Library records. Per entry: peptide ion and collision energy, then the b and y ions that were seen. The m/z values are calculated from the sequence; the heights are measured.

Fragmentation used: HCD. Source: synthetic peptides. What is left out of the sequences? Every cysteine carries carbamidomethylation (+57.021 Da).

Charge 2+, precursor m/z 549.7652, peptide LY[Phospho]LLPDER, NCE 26
175.119|5% [y1]  304.162|50% [y2]  357.121|55% [b2]  419.188|2% [y3]  470.205|76% [b3]
493.223|1% [y7²⁺]  516.241|100% [y4]  583.289|31% [b4]  629.325|27% [y5]  742.409|47% [y6]
795.369|4% [b6]  985.439|20% [y7]

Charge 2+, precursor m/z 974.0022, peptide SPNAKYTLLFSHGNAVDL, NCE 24
185.092|5% [b2]  299.135|7% [b3]  370.172|26% [b4]  498.267|20% [b5]  588.299|5% [y6]
661.330|17% [b6]  680.356|5% [b12²⁺]  725.358|14% [y7]  762.378|12% [b7]  765.889|21% [b14²⁺]
801.407|66% [b15²⁺]  812.390|23% [y8]  824.938|6% [y15²⁺]  850.941|100% [b16²⁺]  875.462|17% [b8]
881.960|14% [y16²⁺]  908.455|92% [b17²⁺]  930.486|13% [y17²⁺]  959.458|35% [y9]  988.546|24% [b9]
1072.542|20% [y10]  1135.615|19% [b10]  1185.626|11% [y11]  1222.647|7% [b11]  1286.674|19% [y12]
1359.706|8% [b12]  1449.737|27% [y13]  1577.832|10% [y14]

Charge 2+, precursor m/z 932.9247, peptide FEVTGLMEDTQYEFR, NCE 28
175.119|5% [y1]  277.118|100% [b2]  322.187|19% [y2]  376.187|23% [b3]  451.230|6% [y3]
477.234|13% [b4]  534.256|10% [b5]  609.758|4% [y9²⁺]  614.293|11% [y4]  647.340|6% [b6]
694.811|3% [y11²⁺]  742.352|10% [y5]  843.400|29% [y6]  958.427|30% [y7]  1087.469|59% [y8]
1218.510|90% [y9]  1331.594|21% [y10]  1388.615|55% [y11]  1489.663|41% [y12]  1588.731|6% [y13]

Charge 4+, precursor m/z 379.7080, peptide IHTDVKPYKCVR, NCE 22
175.119|2% [y1]  217.613|3% [y3²⁺]  251.150|17% [b2]  274.187|3% [y2]  274.815|4% [y6³⁺]
317.513|2% [y7³⁺]  350.536|83% [y8³⁺]  352.198|2% [b3]  363.192|2% [y5²⁺]  411.718|100% [y6²⁺]
422.561|15% [y10³⁺]  434.218|10% [y3]  467.225|42% [b4]  468.247|58% [y11³⁺]  475.766|10% [y7²⁺]
477.756|2% [b8²⁺]  525.300|4% [y8²⁺]  562.313|6% [y4]  566.293|6% [b5]  582.813|2% [y9²⁺]
633.337|2% [y10²⁺]  725.376|4% [y5]  822.429|2% [y6]

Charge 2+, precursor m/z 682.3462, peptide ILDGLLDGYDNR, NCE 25
175.119|3% [y1]  227.175|40% [b2]  289.162|21% [y2]  342.202|17% [b3]  399.224|51% [b4]
404.189|11% [y3]  426.696|2% [y7²⁺]  512.308|36% [b5]  567.252|6% [y4]  569.262|6% [y10²⁺]
624.274|49% [y5]  625.392|11% [b6]  625.804|13% [y11²⁺]  739.301|79% [y6]  740.419|9% [b7]
797.440|1% [b8]  852.385|96% [y7]  960.504|2% [b9]  965.469|12% [y8]  1022.490|31% [y9]
1075.531|2% [b10]  1137.517|100% [y10]  1250.601|10% [y11]

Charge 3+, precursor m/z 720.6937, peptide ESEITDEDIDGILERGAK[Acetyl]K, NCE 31
147.113|10% [y1]  217.082|16% [b2]  317.218|9% [y2]  346.124|15% [b3]  507.309|12% [y9²⁺]
564.822|6% [y10²⁺]  601.378|3% [y5]  621.364|21% [y11²⁺]  678.878|17% [y12²⁺]  730.421|8% [y6]
743.399|28% [y13²⁺]  800.912|40% [y14²⁺]  843.505|21% [y7]  851.436|100% [y15²⁺]  907.978|20% [y16²⁺]
972.500|7% [y17²⁺]  1013.610|20% [y9]  1128.637|29% [y10]  1241.721|6% [y11]  1356.748|3% [y12]